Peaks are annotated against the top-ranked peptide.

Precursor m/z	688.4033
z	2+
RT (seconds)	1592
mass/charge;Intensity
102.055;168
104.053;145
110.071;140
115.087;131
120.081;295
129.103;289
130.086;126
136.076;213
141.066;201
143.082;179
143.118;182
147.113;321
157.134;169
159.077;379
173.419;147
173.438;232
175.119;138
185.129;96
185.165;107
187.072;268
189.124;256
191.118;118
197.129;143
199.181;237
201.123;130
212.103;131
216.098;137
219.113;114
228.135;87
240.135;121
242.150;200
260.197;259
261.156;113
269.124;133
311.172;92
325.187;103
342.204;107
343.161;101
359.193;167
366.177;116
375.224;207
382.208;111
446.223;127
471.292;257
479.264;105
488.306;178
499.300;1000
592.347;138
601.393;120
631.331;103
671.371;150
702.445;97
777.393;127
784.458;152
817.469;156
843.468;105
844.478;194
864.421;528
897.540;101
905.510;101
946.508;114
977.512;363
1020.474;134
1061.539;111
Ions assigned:
y1 147.113
y2 260.197
y4 471.292
y6 671.371
y7 784.458
y8 897.540
b3 342.204
b4 479.264
b5 592.347
b8 905.510
y1-H2O 129.103
y1-NH3 130.086
a2 199.181
imm(E) 102.055
imm(H) 110.071
Peptide call: LLDHLIAEPNLK
Estimated probability: 99%
Alternatives: nothing close
Molecular formula: C63H106N16O18; Theoretical neutral mass: 1374.7871 Da; Mass error: +3.6 ppm; Share of listed intensity explained: 23%; Bond coverage: 7 of 11; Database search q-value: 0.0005; Measured neutral mass: 1374.792 Da; Termini: one end was not made by the enzyme; Order not shown by the fragments: L1-D3, A7-E8, P9-N10

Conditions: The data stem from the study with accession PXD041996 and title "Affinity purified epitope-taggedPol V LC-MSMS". Sample: Arabidopsis thaliana. Sample conditions: strain: T87 cell line; material: cultured cells; genotype: stably expressing 3xFLAG-10xHis-NRPE1 and GFP; extract: anti-FLAG affinity purified Pol V complex; medium: JPL3 medium. Enzyme used for proteolysis: trypsin. Run on Q Exactive, fragmented with HCD.